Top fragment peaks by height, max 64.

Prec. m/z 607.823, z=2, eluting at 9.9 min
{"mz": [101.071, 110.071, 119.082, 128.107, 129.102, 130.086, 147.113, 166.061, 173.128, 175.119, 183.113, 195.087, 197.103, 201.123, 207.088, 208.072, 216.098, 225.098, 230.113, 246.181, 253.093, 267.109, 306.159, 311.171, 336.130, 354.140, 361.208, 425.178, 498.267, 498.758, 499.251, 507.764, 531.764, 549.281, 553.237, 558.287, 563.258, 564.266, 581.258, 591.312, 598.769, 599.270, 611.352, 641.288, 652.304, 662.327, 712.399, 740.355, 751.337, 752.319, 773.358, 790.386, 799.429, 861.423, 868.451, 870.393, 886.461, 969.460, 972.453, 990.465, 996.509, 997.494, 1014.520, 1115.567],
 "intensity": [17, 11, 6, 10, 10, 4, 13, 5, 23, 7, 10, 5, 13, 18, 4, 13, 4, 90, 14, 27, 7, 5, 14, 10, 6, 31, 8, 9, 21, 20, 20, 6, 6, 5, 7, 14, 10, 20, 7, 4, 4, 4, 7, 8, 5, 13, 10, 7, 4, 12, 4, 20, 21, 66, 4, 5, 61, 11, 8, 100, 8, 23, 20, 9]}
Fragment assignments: 101.071 = imm Q, 110.071 = imm H, 129.102 = y1-H2O, 130.086 = y1-NH3, 147.113 = y1, 173.128 = a2, 183.113 = b2-H2O, 201.123 = b2, 246.181 = y2, 311.171 = b3-H2O, 361.208 = y3, 498.267 = y4, 498.758 = y9-H2O++, 499.251 = y9-NH3++, 507.764 = y9++, 549.281 = y10-H2O++, 558.287 = y10++, 611.352 = y5, 712.399 = y6, 799.429 = y7, 868.451 = y8-H2O, 886.461 = y8, 969.460 = b9, 996.509 = y9-H2O, 997.494 = y9-NH3, 1014.520 = y9, 1115.567 = y10
Hits:
* VTQSSTIHDVK (prob. 0.99)
Calculated mass: 1213.6303 Da
Bonds covered: 10 of 10
Organism: Homo sapiens
Measured neutral mass: 1213.631 Da
Order not shown by the fragments: none
Likely co-fragmented peptide: SHEAQVQEMR, 2+, precursor 607.78. Ions: 175.119 = y1, 225.098 = b2, 306.159 = y2, 354.140 = b3, 425.178 = b4, 553.237 = b5, 563.258 = y4, 652.304 = b6, 662.327 = y5, 790.386 = y6, 861.423 = y7, 990.465 = y8

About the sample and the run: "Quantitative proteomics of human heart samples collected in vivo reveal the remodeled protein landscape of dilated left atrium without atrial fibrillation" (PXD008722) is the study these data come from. Taxon: Homo sapiens. Recorded for this sample: material: right atrium biopsy; clinical group: mitral valve regurgitation; fraction: 6. Proteins were cut into peptides with trypsin. Instrument and fragmentation method: Q Exactive, HCD.